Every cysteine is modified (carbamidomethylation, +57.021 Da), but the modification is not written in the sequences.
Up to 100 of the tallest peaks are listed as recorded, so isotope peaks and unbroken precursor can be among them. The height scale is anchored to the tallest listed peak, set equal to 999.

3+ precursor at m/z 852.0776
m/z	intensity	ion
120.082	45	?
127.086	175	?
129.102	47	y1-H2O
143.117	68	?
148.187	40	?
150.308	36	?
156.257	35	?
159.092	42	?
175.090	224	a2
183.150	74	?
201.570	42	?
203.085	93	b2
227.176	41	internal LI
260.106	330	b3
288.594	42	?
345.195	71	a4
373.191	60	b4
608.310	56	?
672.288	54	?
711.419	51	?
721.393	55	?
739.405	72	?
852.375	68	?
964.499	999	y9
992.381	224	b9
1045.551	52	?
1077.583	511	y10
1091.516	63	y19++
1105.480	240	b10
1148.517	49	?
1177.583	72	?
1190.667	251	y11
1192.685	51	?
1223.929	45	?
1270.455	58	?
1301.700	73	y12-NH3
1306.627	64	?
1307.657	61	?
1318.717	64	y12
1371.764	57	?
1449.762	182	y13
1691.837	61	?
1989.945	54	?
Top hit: AMGICSDQEIMQLIGTDDTSLKK (90%)
Mods: only the fixed ones
Error: -0.6 ppm
Backbone bonds with an ion: 9 of 22
Protein: DNA-directed RNA polymerase subunit beta (LOC113506057, A0A7E5WV50)
Location: 243-265
Taxon: Trichoplusia ni
Neutral mass: 2553.211 Da
Stretches of unproven order: A1-M2, C5-E9, G15-K23

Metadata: Organisms in this study: Spodoptera frugiperda and Trichoplusia ni. Recorded for this sample: strain: High Five; material: cells; extract: tryptic peptides, high pH reversed-phase prefractionated; method: MaxQuant Andromeda peak list, HCD FTMS. Proteolysis: trypsin. The peak lists were processed by MaxQuant, which moves fragments of known charge to their 1+ m/z.